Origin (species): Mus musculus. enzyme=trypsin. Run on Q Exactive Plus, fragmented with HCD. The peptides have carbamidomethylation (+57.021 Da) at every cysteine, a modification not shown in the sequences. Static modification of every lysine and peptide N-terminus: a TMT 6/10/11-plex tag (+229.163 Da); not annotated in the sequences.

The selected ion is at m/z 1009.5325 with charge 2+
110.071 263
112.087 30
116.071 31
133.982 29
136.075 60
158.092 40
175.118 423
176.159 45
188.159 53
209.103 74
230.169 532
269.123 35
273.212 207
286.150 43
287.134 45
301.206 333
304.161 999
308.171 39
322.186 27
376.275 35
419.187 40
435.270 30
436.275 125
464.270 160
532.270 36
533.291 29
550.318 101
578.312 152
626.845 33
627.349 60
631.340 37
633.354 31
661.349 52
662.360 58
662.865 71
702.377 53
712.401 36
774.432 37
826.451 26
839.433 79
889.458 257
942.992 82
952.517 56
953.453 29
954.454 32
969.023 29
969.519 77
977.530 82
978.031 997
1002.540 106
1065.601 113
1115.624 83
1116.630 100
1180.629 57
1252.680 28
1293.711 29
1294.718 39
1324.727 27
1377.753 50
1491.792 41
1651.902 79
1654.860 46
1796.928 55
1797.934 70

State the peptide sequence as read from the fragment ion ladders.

The neutral mass calculated from the precursor m/z 1009.5325 and charge 2+ is 2017.050 Da.

y ions read from the C-terminal end; the starting point is water plus a proton (19.018):
y1 175.118: +156.100 = R
y2 304.161: +129.043 = E
y3 419.187: +115.026 = D
y4 532.270: +113.083 = L/I
y5 631.340: +99.070 = V
y6 702.377: +71.037 = A
y7 839.433: +137.056 = H
y8 952.517: +113.084 = L/I
y9 1065.601: +113.084 = L/I
y10 1180.629: +115.028 = D
y11 1293.711: +113.082 = L/I
MH+ exceeds the last y ion by 724.35, corresponding to residues left unassigned

Starting from a proton (1.007), the b series reads from the N-terminus:
b1 301.206: +300.199 = A with the terminal +229.16
b2 464.270: +163.064 = Y
b3 578.312: +114.042 = N
b? 953.453: +375.141 = residues left unassigned

The complement of y 1293.711 lies 147.04 from b 578.312: M(+15.99)

The peptide AYNM(+15.99)LDIIHAVIDER is the match, with a theoretical mass of 2017.051 Da. The masses do not tell L from I, so that choice is not read from the ladders.

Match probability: 99%
Matched peaks:
  110.071 Imm-H
  112.087 Imm-R-NH3
  136.075 Imm-Y
  158.092 y1-NH3
  175.118 y1
  209.103 internal HA
  230.169 whole tag
  273.212 a1
  286.150 y2-H2O
  287.134 y2-NH3
  301.206 b1
  304.161 y2
  308.171 internal HAV
  322.186 internal IHA
  419.187 y3
  435.270 internal IIHA
  436.275 a2
  464.270 b2
  532.270 y4
  550.318 a3
  578.312 b3
  631.340 y5
  661.349 b4-CH4SO
  702.377 y6
  774.432 b5-CH4SO
  839.433 y7
  889.458 b6-CH4SO
  952.517 y8
  953.453 b6
  954.454 b6 isotope
  977.530 prec-CH4SO++
  1002.540 b7-CH4SO
  1065.601 y9
  1115.624 b8-CH4SO
  1116.630 b8-CH4SO isotope
  1180.629 y10
  1252.680 b9-CH4SO
  1293.711 y11
  1294.718 y11 isotope